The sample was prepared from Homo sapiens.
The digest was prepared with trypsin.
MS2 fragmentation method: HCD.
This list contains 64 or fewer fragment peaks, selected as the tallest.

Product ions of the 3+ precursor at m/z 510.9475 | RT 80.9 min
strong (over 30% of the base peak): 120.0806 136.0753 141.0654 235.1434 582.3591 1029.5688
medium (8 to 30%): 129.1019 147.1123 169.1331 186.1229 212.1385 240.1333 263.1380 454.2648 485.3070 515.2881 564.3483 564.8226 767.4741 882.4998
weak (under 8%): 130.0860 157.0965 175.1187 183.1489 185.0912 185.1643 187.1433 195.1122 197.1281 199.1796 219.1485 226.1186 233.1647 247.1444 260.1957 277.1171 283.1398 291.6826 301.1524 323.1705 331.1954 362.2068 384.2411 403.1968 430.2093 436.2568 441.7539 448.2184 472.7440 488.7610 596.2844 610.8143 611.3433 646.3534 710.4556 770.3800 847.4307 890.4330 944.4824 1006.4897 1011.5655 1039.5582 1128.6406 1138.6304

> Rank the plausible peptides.
(+43.01)-PVYVFDGKPPQLK
Certainty: 99%

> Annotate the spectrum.
- 582.36: y5
- 141.07: b1
- 235.14: int(VY-CO)
- 136.08: imm. Y
- 120.08: imm. F
- 1029.57: y9
- 263.14: int(VY)
- 129.10: y1-H2O
- 882.50: y8
- 240.13: b2
- 767.47: y7
- 515.29: y9²⁺
- 212.14: a2
- 186.12: int(GK)
- 485.31: y4
- 564.82: y10²⁺
- 147.11: y1
- 219.15: int(VF-CO)
- 646.35: y11²⁺
- 130.09: y1-NH3
- 260.20: y2
- 323.17: int(PPQ)
- 436.26: int(PPQL)
- 441.75: y8²⁺
- 1128.64: y10
- 384.24: y7²⁺
- 195.11: int(PP)
- 226.12: int(PQ)
- 448.22: int(FDGK)
- 1011.57: y9-H2O
- 403.20: b3
- 247.14: int(VF)
- 301.15: int(DGK)
- 710.46: y6
- 291.68: y5²⁺
- 362.21: int(VYV)